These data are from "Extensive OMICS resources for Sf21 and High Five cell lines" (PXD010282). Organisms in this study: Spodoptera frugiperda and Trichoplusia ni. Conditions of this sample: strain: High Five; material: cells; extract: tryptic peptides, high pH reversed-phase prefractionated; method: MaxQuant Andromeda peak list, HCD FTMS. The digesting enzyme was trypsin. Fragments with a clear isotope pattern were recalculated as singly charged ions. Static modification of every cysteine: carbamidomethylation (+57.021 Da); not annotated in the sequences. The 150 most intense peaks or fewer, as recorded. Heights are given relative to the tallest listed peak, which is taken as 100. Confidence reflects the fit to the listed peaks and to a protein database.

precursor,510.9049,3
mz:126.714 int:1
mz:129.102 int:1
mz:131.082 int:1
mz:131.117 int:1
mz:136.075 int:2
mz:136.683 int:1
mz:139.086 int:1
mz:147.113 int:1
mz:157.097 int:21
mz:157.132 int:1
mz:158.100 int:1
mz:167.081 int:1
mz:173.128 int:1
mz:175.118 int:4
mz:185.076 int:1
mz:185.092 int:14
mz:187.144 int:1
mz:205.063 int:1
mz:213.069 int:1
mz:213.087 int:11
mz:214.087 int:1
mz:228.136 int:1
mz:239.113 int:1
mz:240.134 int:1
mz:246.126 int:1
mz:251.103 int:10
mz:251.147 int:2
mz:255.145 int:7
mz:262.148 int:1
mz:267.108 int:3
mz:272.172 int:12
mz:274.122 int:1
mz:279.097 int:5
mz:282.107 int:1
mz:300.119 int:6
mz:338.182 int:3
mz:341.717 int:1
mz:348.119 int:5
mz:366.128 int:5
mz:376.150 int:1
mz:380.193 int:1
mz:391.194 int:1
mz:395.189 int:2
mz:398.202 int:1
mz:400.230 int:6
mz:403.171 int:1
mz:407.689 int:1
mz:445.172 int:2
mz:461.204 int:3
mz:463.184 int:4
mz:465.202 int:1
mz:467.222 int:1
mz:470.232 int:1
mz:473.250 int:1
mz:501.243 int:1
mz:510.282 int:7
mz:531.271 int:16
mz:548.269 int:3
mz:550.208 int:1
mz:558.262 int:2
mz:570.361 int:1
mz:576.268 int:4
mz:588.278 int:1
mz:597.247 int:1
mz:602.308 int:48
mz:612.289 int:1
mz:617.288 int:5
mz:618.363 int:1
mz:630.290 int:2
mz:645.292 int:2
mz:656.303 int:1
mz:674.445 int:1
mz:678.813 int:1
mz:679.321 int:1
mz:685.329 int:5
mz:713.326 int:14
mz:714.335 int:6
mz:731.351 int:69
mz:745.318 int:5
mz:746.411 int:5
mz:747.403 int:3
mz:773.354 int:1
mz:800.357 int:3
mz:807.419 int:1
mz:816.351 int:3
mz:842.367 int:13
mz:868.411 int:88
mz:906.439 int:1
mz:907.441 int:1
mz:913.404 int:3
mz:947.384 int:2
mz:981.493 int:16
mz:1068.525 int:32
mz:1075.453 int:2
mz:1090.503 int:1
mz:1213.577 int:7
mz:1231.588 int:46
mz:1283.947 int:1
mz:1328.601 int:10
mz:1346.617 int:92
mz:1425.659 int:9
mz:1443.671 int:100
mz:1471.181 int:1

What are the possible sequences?
SPDYSLHEAMQPR
Probability correct: 0.99
Competing matches: none found

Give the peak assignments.
1443.671 y12, 1346.617 y11, 868.411 y7, 731.351 y6, 602.308 y5, 1231.588 y10, 1068.525 y9, 157.097 a2, 981.493 y8, 531.271 y4, 713.326 y12-H2O²⁺, 185.092 b2, 272.172 y2, 213.087 int PD, 251.103 int YS, 1328.601 y11-H2O, 1425.659 y12-H2O, 1213.577 y10-H2O, 255.145 y2-NH3, 400.230 y3, 300.119 b3, 366.128 int DYS, 279.097 int DY, 348.119 int DYS-H2O, 576.268 int PDYSL, 463.184 b4, 175.118 y1, 800.357 b7, 267.108 int HE, 338.182 int SLH, 445.172 b4-H2O, 136.075 imm. Y, 645.292 b6-H2O, 467.222 int SLHE, 376.150 int PDY, 380.193 int LHE, 282.107 b3-H2O, 465.202 b8²⁺, 239.113 int HE-CO, 501.243 int YSLH, 167.081 b2-H2O, 158.100 a2+i

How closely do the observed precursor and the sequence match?
The deviation from the calculated m/z of 510.9050 is -0.3 ppm.

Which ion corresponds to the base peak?
m/z 1443.671 corresponds to y12, i.e. the last 12 residues (PDYSLHEAMQPR), charge 1+.